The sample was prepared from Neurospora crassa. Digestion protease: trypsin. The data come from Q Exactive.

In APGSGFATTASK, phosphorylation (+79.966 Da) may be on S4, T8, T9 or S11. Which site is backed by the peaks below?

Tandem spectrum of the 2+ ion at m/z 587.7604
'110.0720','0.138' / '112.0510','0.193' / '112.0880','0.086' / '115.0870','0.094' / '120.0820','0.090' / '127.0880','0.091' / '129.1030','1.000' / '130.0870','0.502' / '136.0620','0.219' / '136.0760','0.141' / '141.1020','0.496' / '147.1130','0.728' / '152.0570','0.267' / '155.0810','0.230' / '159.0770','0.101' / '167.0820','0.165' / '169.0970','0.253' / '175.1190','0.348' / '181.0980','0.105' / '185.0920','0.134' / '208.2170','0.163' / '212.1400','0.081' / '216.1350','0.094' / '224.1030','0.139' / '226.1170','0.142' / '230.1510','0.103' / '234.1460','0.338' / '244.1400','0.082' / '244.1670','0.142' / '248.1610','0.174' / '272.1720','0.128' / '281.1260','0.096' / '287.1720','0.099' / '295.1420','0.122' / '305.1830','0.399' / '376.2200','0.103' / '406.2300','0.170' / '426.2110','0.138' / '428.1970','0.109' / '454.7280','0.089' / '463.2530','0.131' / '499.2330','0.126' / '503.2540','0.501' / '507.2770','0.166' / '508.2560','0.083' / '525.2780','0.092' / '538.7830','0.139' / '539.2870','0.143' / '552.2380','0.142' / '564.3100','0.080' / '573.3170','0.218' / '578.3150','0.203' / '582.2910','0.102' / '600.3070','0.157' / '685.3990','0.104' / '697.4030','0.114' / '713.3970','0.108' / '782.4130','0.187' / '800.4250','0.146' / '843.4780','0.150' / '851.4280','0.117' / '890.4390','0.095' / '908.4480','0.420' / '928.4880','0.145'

Result: site S4, APGS(+79.97)GFATTASK. On the basis of y_5 at 507.2770, y_6 at 578.3150 and y_8 at 782.4130, the site that fits is S4, not T8. Modification at S4 explains y_4 at 406.2300, y_6 at 578.3150 and y_8 at 782.4130; modification at T9 does not. The ion evidence from y_2 at 234.1460, y_3 at 305.1830 and y_6 at 578.3150 matches a modified S4 and not a modification on S11.

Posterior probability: 99%
Annotation: 120.0820 -> imm(F), 127.0880 -> internal PG-CO, 129.1030 -> y_1-H2O, 130.0870 -> y_1-NH3, 141.1020 -> a_2, 147.1130 -> y_1, 155.0810 -> internal PG, 159.0770 -> internal AS, 169.0970 -> b_2, 216.1350 -> y_2-H2O, 226.1170 -> b_3, 234.1460 -> y_2, 287.1720 -> y_3-H2O, 295.1420 -> b_4-H3PO4, 305.1830 -> y_3, 406.2300 -> y_4, 426.2110 -> y_9-H3PO4^2, 454.7280 -> y_10-H3PO4^2, 499.2330 -> b_6-H3PO4, 503.2540 -> y_11-H3PO4^2, 507.2770 -> y_5, 552.2380 -> y_11^2, 578.3150 -> y_6, 782.4130 -> y_8, 851.4280 -> y_9-H3PO4, 908.4480 -> y_10-H3PO4